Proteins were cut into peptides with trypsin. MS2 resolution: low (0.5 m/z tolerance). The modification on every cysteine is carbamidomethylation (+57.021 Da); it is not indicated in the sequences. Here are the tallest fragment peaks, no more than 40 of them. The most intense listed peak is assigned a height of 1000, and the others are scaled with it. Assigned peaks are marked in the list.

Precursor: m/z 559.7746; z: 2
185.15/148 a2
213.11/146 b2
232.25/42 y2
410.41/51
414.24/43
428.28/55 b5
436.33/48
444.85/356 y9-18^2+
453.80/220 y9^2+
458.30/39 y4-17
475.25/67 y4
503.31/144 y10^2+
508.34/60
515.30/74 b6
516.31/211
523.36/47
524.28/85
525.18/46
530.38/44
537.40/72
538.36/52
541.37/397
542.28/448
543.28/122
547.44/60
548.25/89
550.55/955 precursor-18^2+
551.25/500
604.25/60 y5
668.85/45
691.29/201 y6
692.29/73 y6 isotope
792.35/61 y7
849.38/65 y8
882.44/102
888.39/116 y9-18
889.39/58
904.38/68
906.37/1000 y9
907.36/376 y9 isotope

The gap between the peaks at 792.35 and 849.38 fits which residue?
With a residue mass of 57.02, glycine (G) matches the gap of 57.03.

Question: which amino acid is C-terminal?
It is arginine (R).

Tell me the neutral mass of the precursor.
The neutral mass is 1117.535 Da, from (m/z − 1.00728) × 2.

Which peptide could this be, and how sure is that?
LVGGTSENEGR (confidence 99%)

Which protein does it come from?
SRCR domain-containing protein (A0A8W8NLE2), residues 29 to 39 (not unique: other genes encoding it, 2).

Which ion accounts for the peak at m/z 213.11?
The m/z 213.11 peak is b2, meaning the first 2 residues (LV), charge 1+.